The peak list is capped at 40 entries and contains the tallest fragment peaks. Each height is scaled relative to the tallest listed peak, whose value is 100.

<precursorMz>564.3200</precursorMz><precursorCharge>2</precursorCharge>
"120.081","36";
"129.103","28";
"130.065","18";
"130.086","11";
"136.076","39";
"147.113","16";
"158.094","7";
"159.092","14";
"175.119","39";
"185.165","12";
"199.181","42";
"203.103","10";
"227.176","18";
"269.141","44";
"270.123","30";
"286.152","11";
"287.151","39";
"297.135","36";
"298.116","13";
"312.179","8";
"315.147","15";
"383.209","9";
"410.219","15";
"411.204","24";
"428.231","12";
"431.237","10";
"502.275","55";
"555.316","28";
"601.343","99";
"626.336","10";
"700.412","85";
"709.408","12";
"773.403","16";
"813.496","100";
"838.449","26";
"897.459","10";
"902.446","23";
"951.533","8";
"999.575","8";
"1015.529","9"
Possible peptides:
1. QWLVVAQQR (0.99)
Modifications: none
Calculated mass: 1126.6247 Da
Precursor error: +0.6 ppm
Backbone bonds with an ion: 7 of 8
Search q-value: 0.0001
Peaks accounted for:
ion	m/z
y_7	813.496
y_5	601.343
y_6	700.412
y_4	502.275
y_1	175.119
a_2	287.151
b_2-H2O	297.135
parent-H2O++	555.316
b_3-NH3	411.204
b_3-H2O	410.219
b_2	315.147
immonium W	159.092
b_2-NH3	298.116
b_3	428.231
y_2-NH3	286.152
y_3	431.237
y_8	999.575
y_1-NH3	158.094
Probable second peptide in the scan: ILEFFGM(ox)KK/2 at m/z 564.81, with y_1 147.113, b_2 227.176, y_5 626.336, y_6 773.403, y_7 902.446, y_8 1015.529

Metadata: The sample material stems from Bombyx mori. Sample details: material: whole animal; time: pupa, day 3 post-pupation; stage: pupa. Protease for the digest: trypsin. Mass spectrometer: Orbitrap Exploris 480. Fragmentation method: HCD.